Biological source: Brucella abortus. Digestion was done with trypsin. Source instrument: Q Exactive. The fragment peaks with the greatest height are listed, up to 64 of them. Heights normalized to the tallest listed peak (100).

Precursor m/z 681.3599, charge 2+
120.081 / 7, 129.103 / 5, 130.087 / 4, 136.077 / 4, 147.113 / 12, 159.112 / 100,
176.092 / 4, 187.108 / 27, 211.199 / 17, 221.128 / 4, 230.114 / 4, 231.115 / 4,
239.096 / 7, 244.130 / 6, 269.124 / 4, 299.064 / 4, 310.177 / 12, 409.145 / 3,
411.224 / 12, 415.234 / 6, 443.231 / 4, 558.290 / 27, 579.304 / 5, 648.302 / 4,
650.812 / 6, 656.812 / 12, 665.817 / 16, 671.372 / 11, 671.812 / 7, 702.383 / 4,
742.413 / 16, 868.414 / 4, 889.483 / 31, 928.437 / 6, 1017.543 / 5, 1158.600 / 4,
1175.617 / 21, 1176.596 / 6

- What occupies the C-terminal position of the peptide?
  Lysine (K).

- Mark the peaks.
  imm(F): 120.081
y1-H2O+: 129.103
y1-NH3+: 130.087
imm(Y): 136.077
y1+: 147.113
a2+: 159.112
b2+: 187.108
internal TQ: 230.114
b3+: 244.130
y2+: 310.177
y3+: 411.224
y4+: 558.290
y10-H2O++: 579.304
y5+: 671.372
y6+: 742.413
y7+: 889.483
y8+: 1017.543
y10+: 1175.617

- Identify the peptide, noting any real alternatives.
  SVGTQFAIFTYK
Reliability: 0.99

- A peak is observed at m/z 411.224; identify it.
  That peak, m/z 411.224, is y3+: the last 3 residues (TYK), charge 1+.

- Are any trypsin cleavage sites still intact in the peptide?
  None present.

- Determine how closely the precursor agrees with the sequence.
  m/z (calc) = 681.3586; error = +1.9 ppm.